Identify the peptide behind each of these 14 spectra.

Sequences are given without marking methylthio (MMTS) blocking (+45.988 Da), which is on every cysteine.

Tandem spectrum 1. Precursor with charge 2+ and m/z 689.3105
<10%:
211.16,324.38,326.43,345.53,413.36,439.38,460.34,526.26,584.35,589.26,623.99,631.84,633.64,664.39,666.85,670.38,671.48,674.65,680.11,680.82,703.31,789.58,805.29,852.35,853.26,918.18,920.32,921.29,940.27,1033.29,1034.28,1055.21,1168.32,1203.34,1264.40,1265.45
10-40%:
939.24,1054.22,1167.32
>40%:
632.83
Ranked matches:
  IPIDSCNEDAVR | confident, 99%
Modified residues: only the fixed ones
Formula: C55H92N16O21S2
Calculated mass: 1376.6064 Da
Matched intensity: 79%
Taxon: Bemisia tabaci
Residues the ladder does not order: A10-R12
Marked peaks: 460.34 is y_4, 589.26 is y_5, 703.31 is y_6, 852.35 is y_7, 939.24 is y_8, 1054.22 is y_9, 1167.32 is y_10, 1264.40 is y_11, 632.83 is y_11++, 439.38 is b_4, 1033.29 is b_9, 853.26 is y_7 iso1, 940.27 is y_8 iso1, 1034.28 is b_9 iso1, 1055.21 is y_9 iso1, 1168.32 is y_10 iso1, 1265.45 is y_11 iso1

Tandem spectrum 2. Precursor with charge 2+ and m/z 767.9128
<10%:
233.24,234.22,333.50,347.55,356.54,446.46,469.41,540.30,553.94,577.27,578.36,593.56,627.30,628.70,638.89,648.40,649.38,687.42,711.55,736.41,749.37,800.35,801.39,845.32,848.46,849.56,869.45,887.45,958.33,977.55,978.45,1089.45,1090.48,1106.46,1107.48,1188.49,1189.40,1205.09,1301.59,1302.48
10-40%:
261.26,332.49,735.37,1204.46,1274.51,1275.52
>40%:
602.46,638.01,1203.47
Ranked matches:
  IFAPEEISAMVLSK | confident, 99%
Modified residues: none
Formula: C70H115N15O21S
Calculated mass: 1533.8113 Da
Matched intensity: 94%
Residues the ladder does not order: S13-K14
Marked peaks: 446.46 is y_4, 577.27 is y_5, 648.40 is y_6, 735.37 is y_7, 848.46 is y_8, 977.55 is y_9, 1106.46 is y_10, 1203.47 is y_11, 602.46 is y_11++, 1274.51 is y_12, 638.01 is y_12++, 711.55 is y_13++, 261.26 is b_2, 332.49 is b_3, 687.42 is b_6, 800.35 is b_7, 887.45 is b_8, 958.33 is b_9, 1188.49 is b_11, 1301.59 is b_12, 233.24 is a_2, 578.36 is y_5 iso1, 649.38 is y_6 iso1, 736.41 is y_7 iso1, 801.39 is b_7 iso1, 849.56 is y_8 iso1, 978.45 is y_9 iso1, 1107.48 is y_10 iso1, 1189.40 is b_11 iso1, 1204.46 is y_11 iso1, 1275.52 is y_12 iso1, 1302.48 is b_12 iso1

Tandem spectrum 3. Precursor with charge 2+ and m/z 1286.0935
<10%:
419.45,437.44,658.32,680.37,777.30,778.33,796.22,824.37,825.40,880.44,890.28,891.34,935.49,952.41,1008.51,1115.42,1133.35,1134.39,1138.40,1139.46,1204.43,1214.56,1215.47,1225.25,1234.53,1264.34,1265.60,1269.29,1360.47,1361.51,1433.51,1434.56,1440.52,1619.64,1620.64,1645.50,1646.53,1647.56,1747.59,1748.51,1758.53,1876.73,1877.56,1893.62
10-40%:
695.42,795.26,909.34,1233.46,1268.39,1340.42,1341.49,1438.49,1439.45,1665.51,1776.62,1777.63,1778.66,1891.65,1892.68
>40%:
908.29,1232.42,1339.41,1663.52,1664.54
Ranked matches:
  HIADQDDLPQVGGSWQEYIDER | confident, 99%
Modified residues: none
Formula: C111H163N31O40
Calculated mass: 2570.1674 Da
Matched intensity: 83%
Taxon: Bemisia tabaci
Residues the ladder does not order: H1-D6, P9-Q10, Y18-R22
Marked peaks: 695.42 is y_5, 824.37 is y_6, 952.41 is y_7, 1138.40 is y_8, 1225.25 is y_9, 1339.41 is y_11, 1438.49 is y_12, 1663.52 is y_14, 1776.62 is y_15, 1891.65 is y_16, 680.37 is b_6, 795.26 is b_7, 908.29 is b_8, 1133.35 is b_10, 1232.42 is b_11, 1433.51 is b_14, 1619.64 is b_15, 1747.59 is b_16, 1876.73 is b_17, 1264.34 is y_10-H2O, 1645.50 is y_14-H2O, 1646.53 is y_14-NH3, 777.30 is b_7-H2O, 890.28 is b_8-H2O, 1115.42 is b_10-H2O, 1214.56 is b_11-H2O, 1204.43 is a_11, 796.22 is b_7 iso1, 909.34 is b_8 iso1, 1134.39 is b_10 iso1, 1233.46 is b_11 iso1, 1340.42 is y_11 iso1, 1434.56 is b_14 iso1, 1439.45 is y_12 iso1, 1620.64 is b_15 iso1, 1647.56 is y_14-NH3 iso1, 1664.54 is y_14 iso1, 1748.51 is b_16 iso1, 1777.63 is y_15 iso1, 1877.56 is b_17 iso1, 1892.68 is y_16 iso1

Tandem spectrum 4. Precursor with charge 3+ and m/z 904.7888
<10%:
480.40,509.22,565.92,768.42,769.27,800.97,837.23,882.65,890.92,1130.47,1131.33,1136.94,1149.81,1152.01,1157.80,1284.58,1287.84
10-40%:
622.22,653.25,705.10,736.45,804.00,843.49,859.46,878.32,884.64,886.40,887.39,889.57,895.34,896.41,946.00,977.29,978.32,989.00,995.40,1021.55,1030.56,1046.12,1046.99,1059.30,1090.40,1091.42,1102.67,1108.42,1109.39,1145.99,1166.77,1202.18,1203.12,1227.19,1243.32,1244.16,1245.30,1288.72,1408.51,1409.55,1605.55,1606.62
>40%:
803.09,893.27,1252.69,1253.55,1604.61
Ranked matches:
  HATAQINSATLPVYDAYKDTEYLK | confident, 99%
Modified residues: none
Formula: C122H186N30O40
Calculated mass: 2711.3443 Da
Matched intensity: 57%
Taxon: Bemisia tabaci
Residues the ladder does not order: H1-A2, S8-T10, P12-V13, Y17-K18, T20-Y22, L23-K24
Marked peaks: 653.25 is y_5, 768.42 is y_6, 1059.30 is y_8, 1130.47 is y_9, 565.92 is y_9++, 1245.30 is y_10, 1408.51 is y_11, 1604.61 is y_13, 803.09 is y_13++, 859.46 is y_14++, 989.00 is y_17++, 1046.12 is y_18++, 1102.67 is y_19++, 1166.77 is y_20++, 1202.18 is y_21++, 1252.69 is y_22++, 509.22 is b_5, 622.22 is b_6, 995.40 is b_10, 1108.42 is b_11, 1030.56 is b_19++, 1227.19 is b_22++, 878.32 is y_7-H2O, 977.29 is b_10-H2O, 1090.40 is b_11-H2O, 1021.55 is b_19-H2O++, 1109.39 is b_11 iso1, 1409.55 is y_11 iso1, 1605.55 is y_13 iso1

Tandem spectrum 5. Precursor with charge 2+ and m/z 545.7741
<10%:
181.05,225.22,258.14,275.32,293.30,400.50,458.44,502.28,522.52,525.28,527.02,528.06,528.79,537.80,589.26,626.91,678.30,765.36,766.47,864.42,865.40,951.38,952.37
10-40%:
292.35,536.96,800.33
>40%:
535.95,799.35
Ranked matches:
  YQPISEEPK | fairly confident, 90%
Modified residues: none
Formula: C49H75N11O17
Calculated mass: 1089.5342 Da
Matched intensity: 59%
Taxon: Bemisia tabaci
Residues the ladder does not order: Y1-Q2, P3-K9
Marked peaks: 799.35 is y_7, 400.50 is y_7++, 292.35 is b_2, 800.33 is y_7 iso1

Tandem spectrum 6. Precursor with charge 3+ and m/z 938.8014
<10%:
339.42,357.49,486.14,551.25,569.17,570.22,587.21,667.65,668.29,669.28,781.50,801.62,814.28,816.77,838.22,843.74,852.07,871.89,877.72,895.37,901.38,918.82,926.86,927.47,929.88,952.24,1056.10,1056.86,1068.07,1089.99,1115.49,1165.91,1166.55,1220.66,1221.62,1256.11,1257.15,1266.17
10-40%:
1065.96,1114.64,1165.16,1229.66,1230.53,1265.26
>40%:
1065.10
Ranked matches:
  (ac)-AATAETVPETVAAPEKETEQKEEVSK | fairly confident, 90%
Modified residues: acetylation on the N-terminus
Formula: C119H196N30O48
Calculated mass: 2813.3818 Da
Matched intensity: 64%
Taxon: Bemisia tabaci
Residues the ladder does not order: A1-A2, P8-V11, A12-K26
Marked peaks: 852.07 is y_15++, 1065.10 is y_19++, 1114.64 is y_20++, 1165.16 is y_21++, 1229.66 is y_22++, 1265.26 is y_23++, 877.72 is y_24+++, 1056.10 is y_19-H2O++, 1220.66 is y_22-H2O++, 569.17 is b_6-H2O, 668.29 is b_7-H2O or y_11++, 570.22 is b_6-H2O iso1

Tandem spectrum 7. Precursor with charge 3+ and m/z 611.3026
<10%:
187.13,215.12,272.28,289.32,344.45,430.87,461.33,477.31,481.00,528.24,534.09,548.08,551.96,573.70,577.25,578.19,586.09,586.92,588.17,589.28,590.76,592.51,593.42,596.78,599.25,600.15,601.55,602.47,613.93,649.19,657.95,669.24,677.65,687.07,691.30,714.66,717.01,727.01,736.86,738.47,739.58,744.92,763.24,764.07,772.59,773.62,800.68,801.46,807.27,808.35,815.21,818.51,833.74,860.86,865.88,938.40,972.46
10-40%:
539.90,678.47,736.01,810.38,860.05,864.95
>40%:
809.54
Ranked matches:
  LTFDEPRLPNTSGDNR | confident, 99%
Modified residues: none
Formula: C77H122N24O28
Calculated mass: 1830.8860 Da
Matched intensity: 57%
Residues the ladder does not order: P6-P9, S12-D14, N15-R16
Marked peaks: 289.32 is y_2, 548.08 is y_5, 763.24 is y_7, 613.93 is y_11++, 678.47 is y_12++, 736.01 is y_13++, 809.54 is y_14++, 539.90 is y_14+++, 860.05 is y_15++, 215.12 is b_2, 477.31 is b_4, 592.51 is b_10++, 772.59 is b_14++, 588.17 is b_5-H2O

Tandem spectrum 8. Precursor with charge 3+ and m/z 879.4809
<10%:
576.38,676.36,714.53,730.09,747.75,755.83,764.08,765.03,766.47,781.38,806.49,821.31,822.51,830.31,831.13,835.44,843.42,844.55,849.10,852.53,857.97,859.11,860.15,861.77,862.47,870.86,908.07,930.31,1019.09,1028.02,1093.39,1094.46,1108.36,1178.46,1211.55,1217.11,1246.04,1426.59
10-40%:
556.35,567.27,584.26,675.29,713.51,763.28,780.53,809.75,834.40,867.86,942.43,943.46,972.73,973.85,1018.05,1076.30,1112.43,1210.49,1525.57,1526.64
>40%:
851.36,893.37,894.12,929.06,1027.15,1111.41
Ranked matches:
  VAANDLPVAPAGPGPVVPAETPEVVAAK | fairly confident, 90%
Modified residues: none
Formula: C119H194N30O37
Calculated mass: 2635.4221 Da
Matched intensity: 66%
Taxon: Bemisia tabaci
Residues the ladder does not order: V1-L6, P7-V8, P10-A11, P13-V16, P18-T21, P22-K28
Marked peaks: 713.51 is y_7, 1111.41 is y_11, 556.35 is y_11++, 1210.49 is y_12, 809.75 is y_17++, 893.37 is y_19++, 929.06 is y_20++, 1027.15 is y_22++, 584.26 is b_6, 780.53 is b_8, 851.36 is b_9, 1076.30 is b_12, 1426.59 is b_16, 1525.57 is b_17, 1093.39 is y_11-H2O, 1018.05 is y_22-H2O++, 567.27 is b_6-NH3, 834.40 is b_9-NH3, 763.28 is b_17++ or b_8-NH3, 714.53 is y_7 iso1, 781.38 is b_8 iso1, 835.44 is b_9-NH3 iso1, 852.53 is b_9 iso1, 1112.43 is y_11 iso1, 1211.55 is y_12 iso1, 1526.64 is b_17 iso1

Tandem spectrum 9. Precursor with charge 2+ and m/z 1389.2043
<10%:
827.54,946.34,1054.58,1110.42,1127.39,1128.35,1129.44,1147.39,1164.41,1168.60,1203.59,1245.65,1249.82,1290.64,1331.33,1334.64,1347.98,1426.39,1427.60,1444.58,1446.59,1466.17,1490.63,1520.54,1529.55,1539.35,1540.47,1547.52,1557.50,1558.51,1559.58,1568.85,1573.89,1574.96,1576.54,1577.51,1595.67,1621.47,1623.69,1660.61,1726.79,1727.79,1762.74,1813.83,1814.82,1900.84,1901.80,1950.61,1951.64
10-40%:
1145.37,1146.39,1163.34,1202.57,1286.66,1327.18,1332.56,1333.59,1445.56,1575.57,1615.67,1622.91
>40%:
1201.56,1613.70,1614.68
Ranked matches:
  DGSQVQFNSSLPALMPSETLVELVSK via the M+1 peak | fairly confident, 90%
Modified residues: none
Formula: C121H198N30O42S
Calculated mass: 2775.4001 Da
Matched intensity: 62%
Residues the ladder does not order: D1-N8, P12-A13, P16-K26
Marked peaks: 1201.56 is y_11, 1332.56 is y_12, 1445.56 is y_13, 1613.70 is y_15, 1726.79 is y_16, 1813.83 is y_17, 1900.84 is y_18, 1163.34 is b_11, 1444.58 is b_14, 1575.57 is b_15, 1595.67 is y_15-H2O, 946.34 is b_9-NH3, 1145.37 is b_11-H2O, 1557.50 is b_15-H2O, 1558.51 is b_15-NH3, 1164.41 is b_11 iso1, 1202.57 is y_11 iso1, 1333.59 is y_12 iso1, 1446.59 is y_13 iso1, 1559.58 is b_15-NH3 iso1, 1576.54 is b_15 iso1, 1614.68 is y_15 iso1, 1727.79 is y_16 iso1, 1814.82 is y_17 iso1, 1901.80 is y_18 iso1

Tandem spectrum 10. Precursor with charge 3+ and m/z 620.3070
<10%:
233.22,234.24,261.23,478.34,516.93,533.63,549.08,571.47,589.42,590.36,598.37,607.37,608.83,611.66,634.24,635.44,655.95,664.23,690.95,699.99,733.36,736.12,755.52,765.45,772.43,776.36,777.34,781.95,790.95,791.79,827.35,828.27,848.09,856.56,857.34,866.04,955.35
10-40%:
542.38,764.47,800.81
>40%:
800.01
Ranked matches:
  FLAEEADKKYDEVSSK | confident, 99%
Modified residues: none
Formula: C82H127N19O30
Calculated mass: 1857.8996 Da
Matched intensity: 74%
Taxon: Bemisia tabaci
Residues the ladder does not order: E5-D7, E12-K16
Marked peaks: 549.08 is y_5, 664.23 is y_6, 827.35 is y_7, 542.38 is y_9++, 699.99 is y_12++, 764.47 is y_13++, 800.01 is y_14++, 856.56 is y_15++, 261.23 is b_2, 776.36 is b_7, 755.52 is y_13-H2O++, 790.95 is y_14-H2O++, 233.22 is a_2, 777.34 is b_7 iso1, 828.27 is y_7 iso1

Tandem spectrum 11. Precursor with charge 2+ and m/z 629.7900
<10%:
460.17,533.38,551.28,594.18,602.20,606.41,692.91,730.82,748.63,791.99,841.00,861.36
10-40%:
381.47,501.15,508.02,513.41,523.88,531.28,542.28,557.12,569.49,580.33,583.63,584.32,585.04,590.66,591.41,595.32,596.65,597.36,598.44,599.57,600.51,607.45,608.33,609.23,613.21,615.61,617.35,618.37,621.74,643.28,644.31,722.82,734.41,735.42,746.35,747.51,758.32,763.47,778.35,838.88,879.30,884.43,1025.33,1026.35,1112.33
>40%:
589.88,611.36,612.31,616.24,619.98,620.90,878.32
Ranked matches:
  RGTGEDFDFSK | confident, 99%
Modified residues: none
Formula: C54H79N15O20
Calculated mass: 1257.5626 Da
Matched intensity: 30%
Taxon: Bemisia tabaci
Residues the ladder does not order: R1-E5, F7-D8, S10-K11
Marked peaks: 643.28 is y_5, 758.32 is y_6, 501.15 is b_5, 616.24 is b_6, 878.32 is b_8, 1025.33 is b_9, 861.36 is b_8-NH3, 620.90 is precursor-H2O++, 617.35 is b_6 iso1, 644.31 is y_5 iso1, 879.30 is b_8 iso1, 1026.35 is b_9 iso1

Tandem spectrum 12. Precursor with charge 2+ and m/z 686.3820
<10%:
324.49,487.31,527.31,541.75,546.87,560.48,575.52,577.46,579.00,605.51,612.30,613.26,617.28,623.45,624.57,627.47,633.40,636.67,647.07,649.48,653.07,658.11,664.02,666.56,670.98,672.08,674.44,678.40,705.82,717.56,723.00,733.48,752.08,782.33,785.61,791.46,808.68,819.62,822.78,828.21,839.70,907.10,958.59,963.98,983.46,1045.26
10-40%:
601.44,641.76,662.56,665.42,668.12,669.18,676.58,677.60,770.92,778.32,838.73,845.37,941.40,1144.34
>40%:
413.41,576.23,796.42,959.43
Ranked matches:
  AALASLGVIYPPEA | fairly confident, 90%
Modified residues: none
Formula: C64H102N14O19
Calculated mass: 1370.7446 Da
Matched intensity: 50%
Taxon: Bemisia tabaci
Residues the ladder does not order: A1-S5, G7-I9, P11-A14
Marked peaks: 413.41 is y_4, 576.23 is y_5, 845.37 is y_8, 958.59 is y_9, 527.31 is b_6, 796.42 is b_9, 959.43 is b_10, 665.42 is b_8-H2O, 778.32 is b_9-H2O, 941.40 is b_10-H2O, 677.60 is precursor-H2O++, 666.56 is b_8-H2O iso1

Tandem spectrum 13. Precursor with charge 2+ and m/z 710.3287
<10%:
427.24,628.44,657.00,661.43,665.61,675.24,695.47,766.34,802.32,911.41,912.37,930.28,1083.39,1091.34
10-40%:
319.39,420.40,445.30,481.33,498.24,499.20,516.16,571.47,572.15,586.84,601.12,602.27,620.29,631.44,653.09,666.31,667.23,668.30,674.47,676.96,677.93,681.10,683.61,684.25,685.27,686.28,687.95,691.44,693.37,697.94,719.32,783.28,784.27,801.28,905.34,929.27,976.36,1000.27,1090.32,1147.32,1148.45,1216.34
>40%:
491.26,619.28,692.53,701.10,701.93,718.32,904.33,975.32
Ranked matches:
  ASNGDAWVQATDGK | confident, 99%
Modified residues: none
Formula: C59H90N18O23
Calculated mass: 1418.6426 Da
Matched intensity: 58%
Residues the ladder does not order: A1-S2, T11-D12, G13-K14
Marked peaks: 491.26 is y_5, 619.28 is y_6, 718.32 is y_7, 904.33 is y_8, 975.32 is y_9, 1090.32 is y_10, 1147.32 is y_11, 631.44 is y_12++, 516.16 is b_6, 801.28 is b_8, 929.27 is b_9, 1000.27 is b_10, 1216.34 is b_12, 602.27 is y_6-NH3, 498.24 is b_6-H2O, 684.25 is b_7-H2O, 783.28 is b_8-H2O, 784.27 is b_8-NH3, 911.41 is b_9-H2O, 1083.39 is b_11-H2O, 701.10 is precursor-H2O++, 620.29 is y_6 iso1, 719.32 is y_7 iso1, 802.32 is b_8 iso1, 905.34 is y_8 iso1, 930.28 is b_9 iso1, 976.36 is y_9 iso1, 1091.34 is y_10 iso1, 1148.45 is y_11 iso1

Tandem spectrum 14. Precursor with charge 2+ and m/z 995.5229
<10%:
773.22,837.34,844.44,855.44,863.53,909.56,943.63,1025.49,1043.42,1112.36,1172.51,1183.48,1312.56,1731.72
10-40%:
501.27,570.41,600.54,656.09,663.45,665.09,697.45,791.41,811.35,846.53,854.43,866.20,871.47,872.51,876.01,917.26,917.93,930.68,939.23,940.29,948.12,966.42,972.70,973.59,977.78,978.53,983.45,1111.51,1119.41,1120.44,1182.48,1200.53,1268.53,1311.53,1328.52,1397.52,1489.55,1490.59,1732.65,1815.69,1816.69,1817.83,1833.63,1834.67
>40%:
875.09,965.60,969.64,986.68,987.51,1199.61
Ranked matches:
  LKGAYEEAQEQLEAVRR | confident, 99%
Modified residues: none
Formula: C85H140N26O29
Calculated mass: 1989.0280 Da
Matched intensity: 55%
Taxon: Bemisia tabaci
Residues the ladder does not order: A4-E6, A8-E10, Q11-E13, A14-R16
Marked peaks: 501.27 is y_4, 871.47 is y_7, 1199.61 is y_10, 600.54 is y_10++, 1328.52 is y_11, 665.09 is y_11++, 846.53 is y_14++, 875.09 is y_15++, 939.23 is y_16++, 791.41 is b_7, 1119.41 is b_10, 1489.55 is b_13, 1815.69 is b_16, 854.43 is y_7-NH3, 983.45 is y_8-NH3, 1111.51 is y_9-NH3, 1311.53 is y_11-NH3, 1731.72 is y_15-NH3, 773.22 is b_7-H2O, 844.44 is b_8-H2O, 986.68 is precursor-H2O++, 855.44 is y_7-NH3 iso1, 872.51 is y_7 iso1, 1112.36 is y_9-NH3 iso1, 1120.44 is b_10 iso1, 1200.53 is y_10 iso1, 1312.56 is y_11-NH3 iso1, 1490.59 is b_13 iso1, 1732.65 is y_15-NH3 iso1, 1816.69 is b_16 iso1

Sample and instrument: The sample originates from Bemisia tabaci. The proteins were cleaved with trypsin. Spectra were acquired on LTQ Orbitrap Velos. The fragment scans are low resolution (about ±0.5 m/z).